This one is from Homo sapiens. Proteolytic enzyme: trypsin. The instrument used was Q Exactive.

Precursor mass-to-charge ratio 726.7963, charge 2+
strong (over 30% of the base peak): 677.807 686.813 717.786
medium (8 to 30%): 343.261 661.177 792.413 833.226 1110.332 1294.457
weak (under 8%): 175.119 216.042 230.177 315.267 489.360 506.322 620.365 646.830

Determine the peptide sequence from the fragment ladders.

The precursor at m/z 726.7963, charge 2+, has a neutral mass of 1451.578 Da.

y series read C-terminus first; origin at water plus a proton (19.018):
y1 175.119: +156.101 = R
y? 661.177: +486.058 = a gap of unknown composition
y? 833.226: +172.049 = a gap, perhaps D + G
y? 1110.332: +277.106 = a gap, perhaps N + Y
Difference between MH+ and the last y ion: 342.25 = L/I with the terminal +229.16

Reading from the N-terminal end, the b series starts at a proton (1.007):
b1 343.261: +342.254 = L/I with the terminal +229.16
b2 506.322: +163.061 = Y
b3 620.365: +114.043 = N
b5 792.413: +172.048 = a gap, perhaps D + G
Beyond the last b ion, up to the whole peptide (MH+, less water): 642.16 = a gap of unknown composition

Reading, N- to C-terminus: (tmt)-LYN[172.048 Da][486.058 Da]R (unresolved stretches are given as masses). Read L as L or I.

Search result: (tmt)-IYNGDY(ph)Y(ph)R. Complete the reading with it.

GD weighs 172.048, for the gap of 172.048.
Y(ph)Y(ph) weighs 486.059, for the gap of 486.058.
Calculated mass 1451.573 Da; observed 1451.578 Da.

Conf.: firm
Annotation: y1 175.119; imm. Y(ph) 216.042; b1 343.261; b2 506.322; b3 620.365; y3 661.177; p-H3PO4^2 677.807; p-H2O^2 717.786; b5 792.413; y5 833.226; y7 1110.332